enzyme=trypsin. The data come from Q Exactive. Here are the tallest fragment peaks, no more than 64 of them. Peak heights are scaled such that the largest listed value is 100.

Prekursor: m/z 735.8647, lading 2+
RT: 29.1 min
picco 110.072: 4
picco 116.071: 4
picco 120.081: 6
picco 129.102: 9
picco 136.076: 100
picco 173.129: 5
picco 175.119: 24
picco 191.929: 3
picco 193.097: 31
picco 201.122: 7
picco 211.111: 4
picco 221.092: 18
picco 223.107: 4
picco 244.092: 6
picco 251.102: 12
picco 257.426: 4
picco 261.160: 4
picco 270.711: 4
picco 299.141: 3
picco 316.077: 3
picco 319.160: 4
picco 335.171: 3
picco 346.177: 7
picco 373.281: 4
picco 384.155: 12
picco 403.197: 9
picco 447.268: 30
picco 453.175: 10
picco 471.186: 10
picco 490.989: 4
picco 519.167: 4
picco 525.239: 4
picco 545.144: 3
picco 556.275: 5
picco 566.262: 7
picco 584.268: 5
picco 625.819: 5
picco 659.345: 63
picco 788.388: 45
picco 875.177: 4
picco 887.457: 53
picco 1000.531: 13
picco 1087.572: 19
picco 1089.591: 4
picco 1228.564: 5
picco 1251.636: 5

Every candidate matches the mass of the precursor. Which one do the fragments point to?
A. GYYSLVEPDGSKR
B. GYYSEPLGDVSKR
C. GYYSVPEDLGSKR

It's A: GYYSLVEPDGSKR.

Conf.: high
Labelled peaks:
y1: 175.119
y4: 447.268
y6: 659.345
y7: 788.388
y8: 887.457
y10: 1087.572
y11^2+: 625.819
b2: 221.092
b3: 384.155
b4: 471.186
b5: 584.268
b4-H2O: 453.175
b5-H2O: 566.262
a2: 193.097
a5: 556.275
int SL-CO: 173.129
int SL: 201.122
int YS-CO: 223.107
int YS: 251.102
imm Y: 136.076